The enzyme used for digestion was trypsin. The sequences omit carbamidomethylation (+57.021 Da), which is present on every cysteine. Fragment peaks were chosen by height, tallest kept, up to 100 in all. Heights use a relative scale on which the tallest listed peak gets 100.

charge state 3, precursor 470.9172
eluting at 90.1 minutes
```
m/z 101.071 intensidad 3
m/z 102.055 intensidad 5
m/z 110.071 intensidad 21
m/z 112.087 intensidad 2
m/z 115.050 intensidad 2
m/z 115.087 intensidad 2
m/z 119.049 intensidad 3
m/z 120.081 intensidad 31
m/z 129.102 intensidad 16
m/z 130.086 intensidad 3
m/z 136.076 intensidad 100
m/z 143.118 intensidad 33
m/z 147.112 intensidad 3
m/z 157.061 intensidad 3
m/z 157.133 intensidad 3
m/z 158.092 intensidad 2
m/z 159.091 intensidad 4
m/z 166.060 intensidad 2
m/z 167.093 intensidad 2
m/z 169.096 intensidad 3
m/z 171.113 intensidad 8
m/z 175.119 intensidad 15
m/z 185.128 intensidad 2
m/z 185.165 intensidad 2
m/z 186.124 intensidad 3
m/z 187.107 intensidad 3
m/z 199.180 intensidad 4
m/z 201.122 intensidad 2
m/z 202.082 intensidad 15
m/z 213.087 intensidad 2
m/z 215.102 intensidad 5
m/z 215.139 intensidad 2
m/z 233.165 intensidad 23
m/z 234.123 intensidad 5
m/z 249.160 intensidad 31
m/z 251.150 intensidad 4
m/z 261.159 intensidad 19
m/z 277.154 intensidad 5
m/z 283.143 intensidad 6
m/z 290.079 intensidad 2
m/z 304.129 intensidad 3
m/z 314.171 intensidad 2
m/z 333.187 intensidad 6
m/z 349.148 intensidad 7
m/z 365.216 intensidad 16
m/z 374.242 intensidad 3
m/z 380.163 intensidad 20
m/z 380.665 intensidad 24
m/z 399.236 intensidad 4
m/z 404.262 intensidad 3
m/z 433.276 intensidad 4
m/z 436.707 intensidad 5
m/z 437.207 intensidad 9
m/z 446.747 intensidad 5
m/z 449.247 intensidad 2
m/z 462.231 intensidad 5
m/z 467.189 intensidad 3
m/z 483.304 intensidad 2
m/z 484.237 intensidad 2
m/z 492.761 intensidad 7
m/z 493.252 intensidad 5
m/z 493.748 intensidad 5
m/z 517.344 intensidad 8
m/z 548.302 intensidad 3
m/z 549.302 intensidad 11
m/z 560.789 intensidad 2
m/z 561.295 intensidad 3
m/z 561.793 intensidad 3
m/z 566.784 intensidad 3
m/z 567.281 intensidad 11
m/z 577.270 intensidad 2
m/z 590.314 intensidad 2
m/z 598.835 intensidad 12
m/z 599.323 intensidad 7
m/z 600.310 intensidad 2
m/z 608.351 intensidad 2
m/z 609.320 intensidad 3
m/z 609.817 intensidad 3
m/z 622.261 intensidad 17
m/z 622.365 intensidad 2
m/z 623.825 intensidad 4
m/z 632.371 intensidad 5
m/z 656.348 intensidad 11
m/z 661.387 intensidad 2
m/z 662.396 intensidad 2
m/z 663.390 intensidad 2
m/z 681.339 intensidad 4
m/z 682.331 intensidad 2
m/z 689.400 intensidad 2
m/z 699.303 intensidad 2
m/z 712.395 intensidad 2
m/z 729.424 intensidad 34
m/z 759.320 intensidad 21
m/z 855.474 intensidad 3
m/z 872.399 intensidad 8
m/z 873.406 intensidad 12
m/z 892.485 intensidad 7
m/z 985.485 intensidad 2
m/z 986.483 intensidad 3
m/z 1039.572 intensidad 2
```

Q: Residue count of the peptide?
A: It has 12 residues.

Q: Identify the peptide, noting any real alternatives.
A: GLSNFYPDLTKR
Assignment confidence: 99%

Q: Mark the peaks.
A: Imm-R-NH3 (112.09), Imm-F (120.08), Imm-Y (136.08), a2 (143.12), y1-NH3 (158.09), b2 (171.11), y1 (175.12), int SNF (349.15), y6²⁺ (365.22), y3 (404.26), y7²⁺ (446.75), y4 (517.34), b11-H2O²⁺ (609.82), y5 (632.37), y6-NH3 (712.40), y6 (729.42), y7 (892.49)
Likely interfering peptide: YLFLIHCEGTR, 3+, precursor 470.24. Ions: b2 (277.15), y3 (333.19), y4 (462.23), y5 (622.26), y6 (759.32), y7 (872.40), y8 (985.49)